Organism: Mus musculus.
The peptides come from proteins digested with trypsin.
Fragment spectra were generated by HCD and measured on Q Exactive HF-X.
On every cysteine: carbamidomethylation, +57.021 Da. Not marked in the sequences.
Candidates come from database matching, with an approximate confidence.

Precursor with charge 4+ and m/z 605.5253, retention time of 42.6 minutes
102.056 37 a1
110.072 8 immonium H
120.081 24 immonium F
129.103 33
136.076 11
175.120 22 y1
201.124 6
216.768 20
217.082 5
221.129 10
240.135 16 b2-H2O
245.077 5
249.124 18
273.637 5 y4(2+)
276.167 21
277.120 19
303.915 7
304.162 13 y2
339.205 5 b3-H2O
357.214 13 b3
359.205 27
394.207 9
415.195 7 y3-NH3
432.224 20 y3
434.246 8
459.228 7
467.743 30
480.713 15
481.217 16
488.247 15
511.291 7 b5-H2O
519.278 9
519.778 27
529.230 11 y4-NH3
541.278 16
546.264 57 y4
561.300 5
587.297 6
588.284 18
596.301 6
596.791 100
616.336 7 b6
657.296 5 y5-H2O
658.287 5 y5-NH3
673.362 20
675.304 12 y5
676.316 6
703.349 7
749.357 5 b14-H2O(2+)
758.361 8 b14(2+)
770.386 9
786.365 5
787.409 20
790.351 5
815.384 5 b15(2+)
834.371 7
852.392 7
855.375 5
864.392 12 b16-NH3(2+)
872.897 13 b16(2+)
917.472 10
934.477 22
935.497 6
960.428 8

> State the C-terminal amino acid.
Residue: arginine (R).

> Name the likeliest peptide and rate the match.
EKVTASSENFHVGENDENQER
Confidence: confident
Close rivals: -
Another precursor seems to contribute: EFFNGKEPSR/2 at m/z 605.80, with 277.120 = b2, 359.205 = y3, 488.247 = y4, 673.362 = y6, 787.409 = y7, 852.392 = b7, 934.477 = y8